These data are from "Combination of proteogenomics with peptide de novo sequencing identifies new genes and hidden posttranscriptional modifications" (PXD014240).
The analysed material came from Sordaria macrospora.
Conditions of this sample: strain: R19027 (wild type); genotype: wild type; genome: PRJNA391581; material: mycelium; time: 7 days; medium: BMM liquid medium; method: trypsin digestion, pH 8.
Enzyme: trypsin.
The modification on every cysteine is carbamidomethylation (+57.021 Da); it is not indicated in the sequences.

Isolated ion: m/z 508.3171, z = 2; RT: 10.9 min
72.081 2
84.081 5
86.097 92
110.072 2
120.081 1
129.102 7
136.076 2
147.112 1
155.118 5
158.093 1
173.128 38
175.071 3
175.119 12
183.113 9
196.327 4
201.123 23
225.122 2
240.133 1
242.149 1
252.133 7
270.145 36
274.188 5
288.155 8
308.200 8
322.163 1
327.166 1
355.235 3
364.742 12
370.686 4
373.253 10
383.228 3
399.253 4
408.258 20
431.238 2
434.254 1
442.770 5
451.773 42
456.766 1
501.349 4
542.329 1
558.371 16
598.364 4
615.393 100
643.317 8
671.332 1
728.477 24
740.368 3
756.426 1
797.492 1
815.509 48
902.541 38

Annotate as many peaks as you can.
175.119 (y1 +R), 274.188 (y2 +V), 373.253 (y3 +V), 501.349 (y4 +K), 558.371 (y5 +G), 615.393 (y6 +G), 308.200 (y6^2), 728.477 (y7 +L), 364.742 (y7^2), 815.509 (y8 +S), 408.258 (y8^2), 902.541 (y9 +S), 451.773 (y9^2), 201.123 (b2 +IS), 288.155 (b3 +S), 158.093 (y1-NH3), 598.364 (y6-NH3), 797.492 (y8-H2O), 399.253 (y8-H2O^2), 442.770 (y9-H2O^2), 183.113 (b2-H2O), 270.145 (b3-H2O), 383.228 (b4-H2O), 173.128 (a2), 175.071 (internal SS), 72.081 (imm V), 84.081 (imm K-NH3), 86.097 (imm L/I)

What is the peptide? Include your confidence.
ISSLGGKVVR (confident, 99%)

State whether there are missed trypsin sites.
The peptide has 1, after K7.

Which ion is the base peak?
What appears at m/z 615.393 is y6, namely the last 6 residues (GGKVVR), charge 1+.

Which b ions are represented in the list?
b2 and b3.

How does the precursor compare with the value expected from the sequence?
m/z calculated: 508.3166. Resulting error: +1.1 ppm.